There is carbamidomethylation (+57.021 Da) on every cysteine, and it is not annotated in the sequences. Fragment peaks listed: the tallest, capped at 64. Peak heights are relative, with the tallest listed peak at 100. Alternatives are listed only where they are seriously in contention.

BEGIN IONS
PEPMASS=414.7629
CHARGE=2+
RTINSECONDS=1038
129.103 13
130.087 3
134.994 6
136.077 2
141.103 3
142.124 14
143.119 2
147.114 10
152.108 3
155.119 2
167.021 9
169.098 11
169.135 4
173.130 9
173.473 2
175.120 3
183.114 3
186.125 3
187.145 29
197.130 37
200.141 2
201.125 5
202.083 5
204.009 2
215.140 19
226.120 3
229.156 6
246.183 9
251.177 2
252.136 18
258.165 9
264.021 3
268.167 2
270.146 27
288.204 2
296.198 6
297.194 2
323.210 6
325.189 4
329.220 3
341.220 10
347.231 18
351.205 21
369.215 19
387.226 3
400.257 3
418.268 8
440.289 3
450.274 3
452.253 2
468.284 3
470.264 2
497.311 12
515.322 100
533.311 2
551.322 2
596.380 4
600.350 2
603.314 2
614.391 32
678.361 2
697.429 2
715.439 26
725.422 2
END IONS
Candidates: {"ITVPATVK": 0.99}
Mods: none; Calculated monoisotopic mass: 827.5117 Da; Mass error: -0.5 ppm; Protein: Peptidase M1 membrane alanine aminopeptidase domain-containing protein (KsCSTR_49530, Q1PVE4); Position in protein: 102-109; Taxon: Kuenenia stuttgartiensis; Measured neutral mass: 827.511 Da
What each peak is: 515.322 -> y(5); 197.130 -> b(2)-H2O; 614.391 -> y(6); 187.145 -> a(2); 270.146 -> internal-PAT; 715.439 -> y(7); 369.215 -> internal-TVPA; 215.140 -> b(2); 252.136 -> internal-PAT-H2O; 347.231 -> y(3); 129.103 -> y(1)-H2O; 497.311 -> y(5)-H2O; 169.098 -> internal-PA; 147.114 -> y(1); 258.165 -> y(5)^2; 246.183 -> y(2); 418.268 -> y(4); 229.156 -> y(2)-NH3; 296.198 -> b(3)-H2O; 201.125 -> y(4)-NH3^2; 596.380 -> y(6)-H2O; 130.087 -> y(1)-NH3; 141.103 -> internal-PA-CO; 400.257 -> y(4)-H2O; 329.220 -> y(3)-H2O; 268.167 -> internal-VPA; 697.429 -> y(7)-H2O

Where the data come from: The biological material was derived from Candidatus Kuenenia stuttgartensis. Cell extract of the anammox bacterium Kuenenia stuttgartiensis strain CSTR1 was separated by size exclusion chromatography into 0.5 mL fractions. Each fraction and the crude extract were analysed by shotgun proteomics to map protein elution profiles. Conditions of this sample: run type: fraction series; strain: CSTR1; material: cell extract; extract: size exclusion fraction F17 (0.5 mL); fraction: F17. The proteins were cleaved with trypsin. The mass spectrometer used was Orbitrap Fusion, with HCD as the fragmentation method.